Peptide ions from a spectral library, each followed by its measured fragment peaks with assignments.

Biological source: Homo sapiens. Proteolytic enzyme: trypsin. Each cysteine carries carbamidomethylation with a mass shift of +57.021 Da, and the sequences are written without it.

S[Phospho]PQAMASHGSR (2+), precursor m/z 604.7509
295.137 13 b3-H3PO4
313.151 4
319.191 5
366.175 4 b4-H3PO4
422.212 3
432.144 3
438.185 6
457.238 6
464.160 3 b4
464.206 7 y9-NH3 2+
479.206 2
497.233 3
521.245 9 y10 2+
521.252 8
521.259 3
521.268 4
543.264 2 y5
547.247 18
550.202 2
551.274 3
552.153 2
555.048 3
555.759 100 p-H3PO4 2+
555.802 4
555.974 1
556.777 6
556.787 4
557.560 1
558.125 2
558.486 1
564.762 2
568.261 2 b6-H3PO4
587.734 3
595.741 4 p-H2O 2+
596.239 9 p-NH3 2+
598.296 2
614.295 6
614.305 3 y6
669.921 2
682.308 2
727.334 3 y7-H2O
729.338 2
745.339 15 y7
745.357 3
765.361 3
781.346 4
800.354 2
816.377 35 y8
816.402 3
816.416 5
817.446 3
821.058 4
821.663 2
825.122 1
826.371 1
875.024 1
919.378 3
927.404 4 y9-NH3
927.473 2
928.423 5
936.403 2 b10-H3PO4
944.432 5 y9
944.469 3
944.545 3
948.734 2
955.401 5
1023.443 2
1041.498 4 y10
Conf.: high, 99%

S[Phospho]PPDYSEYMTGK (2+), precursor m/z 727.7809
305.180 6 y3
477.077 2
477.109 2
519.394 1
542.222 9 b5-H3PO4
542.484 5
554.015 1
586.753 4 y10-H2O 2+
596.256 10
599.284 2 y5
601.292 3
601.626 6
601.759 5
636.302 5
640.905 5
643.775 5
644.161 1
644.181 2
644.284 6 y11 2+
644.407 2
644.677 5
644.745 1
645.962 2
648.267 5
651.295 4
661.781 5
669.780 6
670.292 4
678.036 1
678.103 2
678.386 1
678.669 1
678.792 100 p-H3PO4 2+
678.810 2
678.833 6
678.970 2
679.259 11
679.315 5
679.366 6
679.693 1
679.819 5
684.280 3
684.367 2
692.471 1
740.263 6
740.284 5
755.293 3
758.302 3 b7-H3PO4
763.292 2
764.967 2
799.295 2
815.367 6 y7
815.392 2
816.354 2
847.260 4
921.364 4 b8-H3PO4
933.985 2
978.429 7 y8
980.199 4
1034.468 2
1053.400 3
1063.483 2
1093.442 5 y9
1096.460 3
1118.273 4
1132.359 2 b9-H2O
1144.484 5
1190.495 16 y10
1190.531 3
1190.545 4
1191.523 3
1191.608 2
Conf.: high, 99%